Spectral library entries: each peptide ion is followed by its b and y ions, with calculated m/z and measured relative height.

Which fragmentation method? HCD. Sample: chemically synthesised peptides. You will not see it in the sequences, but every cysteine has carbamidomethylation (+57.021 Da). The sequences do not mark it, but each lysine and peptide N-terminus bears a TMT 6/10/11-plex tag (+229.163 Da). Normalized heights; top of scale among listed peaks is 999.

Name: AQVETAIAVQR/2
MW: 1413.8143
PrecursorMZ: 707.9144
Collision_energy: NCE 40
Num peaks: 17
175.119 999 y1
301.207 739 b1
303.178 180 y2
402.246 120 y3
429.266 829 b2
473.283 180 y4
528.334 320 b3
586.367 90 y5
657.377 440 b4
758.452 569 y7
829.462 689 b6
887.495 170 y8
942.546 250 b7
986.563 160 y9
1013.583 220 b8
1112.651 40 b9
1114.621 140 y10

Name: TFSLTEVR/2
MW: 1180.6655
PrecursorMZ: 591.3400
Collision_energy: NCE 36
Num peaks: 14
175.119 549 y1
274.187 999 y2
331.218 150 b1
403.230 30 y3
478.286 100 b2
504.278 40 y4
565.318 240 b3
617.362 30 y5
678.402 270 b4
704.394 70 y6
779.450 260 b5
851.462 180 y7
908.493 589 b6
1007.561 100 b7

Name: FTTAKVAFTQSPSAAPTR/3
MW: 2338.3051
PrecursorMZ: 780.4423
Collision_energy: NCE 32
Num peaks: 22
175.119 460 y1
373.219 270 y3
377.239 310 b1
444.257 110 y4
478.286 130 b2
504.318 579 b5^2
553.852 599 b6^2
589.371 999 b7^2
662.905 509 b8^2
699.378 549 y7
713.429 400 b9^2
777.458 500 b10^2
786.410 500 y8
820.974 420 b11^2
845.478 130 y14^2
914.469 320 y9
948.535 240 b14^2
982.044 250 y17^2
984.054 200 b15^2
1015.517 280 y10
1162.585 220 y11
1233.622 130 y12

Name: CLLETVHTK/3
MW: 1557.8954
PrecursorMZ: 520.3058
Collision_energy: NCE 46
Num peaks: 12
307.695 70 y3^2
376.276 480 y1
390.201 919 b1
477.323 939 y2
503.285 999 b2
614.382 230 y3
616.369 609 b3
713.451 20 y4
745.412 669 b4
814.498 20 y5
846.459 200 b5
945.528 20 b6